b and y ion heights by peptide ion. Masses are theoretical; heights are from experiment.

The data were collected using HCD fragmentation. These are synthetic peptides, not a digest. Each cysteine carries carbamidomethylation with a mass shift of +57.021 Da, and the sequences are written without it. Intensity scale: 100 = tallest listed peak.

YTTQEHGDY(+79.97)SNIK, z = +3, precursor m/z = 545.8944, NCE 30
147.113 [14%] y1
260.197 [6%] y2
265.118 [16%] b2
438.679 [1%] y7²⁺
461.272 [1%] y4
507.208 [19%] y8²⁺
571.729 [8%] y9²⁺
635.759 [5%] y10²⁺
686.282 [100%] y11²⁺
704.302 [7%] y5
736.806 [77%] y12²⁺
819.328 [3%] y6
876.350 [29%] y7
932.374 [1%] b8
1013.409 [15%] y8
1142.451 [4%] y9

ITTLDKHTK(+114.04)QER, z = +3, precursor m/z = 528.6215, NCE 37
175.119 [28%] y1
215.139 [39%] b2
432.220 [24%] y3
456.736 [35%] y6²⁺
520.783 [68%] y7²⁺
578.297 [41%] y8²⁺
634.839 [43%] y9²⁺
674.358 [35%] y4
685.363 [78%] y10²⁺
735.887 [73%] y11²⁺
775.406 [90%] y5
912.465 [100%] y6
1040.560 [26%] y7
1155.587 [33%] y8

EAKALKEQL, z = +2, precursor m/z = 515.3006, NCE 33
132.102 [19%] y1
201.087 [10%] b2
260.160 [20%] y2
329.182 [10%] b3
385.724 [13%] b7²⁺
389.203 [8%] y3
400.219 [28%] b4
415.261 [62%] y7²⁺
449.753 [56%] b8²⁺
450.779 [23%] y8²⁺
513.303 [21%] b5
517.298 [61%] y4
630.382 [56%] y5
641.398 [6%] b6
701.419 [100%] y6
770.441 [11%] b7
829.514 [34%] y7
898.499 [8%] b8
900.551 [3%] y8

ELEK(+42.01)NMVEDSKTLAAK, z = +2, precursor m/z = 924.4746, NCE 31
147.113 [33%] y1
218.150 [45%] y2
243.134 [15%] b2
289.187 [39%] y3
402.271 [11%] y4
503.319 [18%] y5
718.446 [43%] y7
738.890 [33%] y13²⁺
803.411 [37%] y14²⁺
833.473 [42%] y8
962.515 [99%] y9
1061.584 [100%] y10
1192.624 [64%] y11
1306.667 [96%] y12
1476.773 [16%] y13

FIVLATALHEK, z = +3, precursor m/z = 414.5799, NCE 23
147.113 [3%] y1
261.160 [50%] b2
263.653 [2%] y4²⁺
276.155 [6%] y2
299.171 [3%] y5²⁺
349.695 [9%] y6²⁺
360.228 [9%] b3
385.214 [22%] y7²⁺
413.214 [14%] y3
441.756 [41%] y8²⁺
473.312 [2%] b4
491.290 [100%] y9²⁺
526.298 [14%] y4
544.349 [1%] b5
547.832 [13%] y10²⁺
597.336 [20%] y5
698.383 [37%] y6
769.420 [97%] y7
882.504 [21%] y8

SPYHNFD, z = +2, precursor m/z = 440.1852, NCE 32
134.045 [76%] y1
185.092 [49%] b2
281.113 [61%] y2
300.132 [31%] b5²⁺
348.155 [6%] b3
395.156 [13%] y3
396.669 [100%] y6²⁺
485.214 [44%] b4
532.215 [63%] y4
599.257 [64%] b5
695.278 [55%] y5
746.326 [8%] b6
792.331 [26%] y6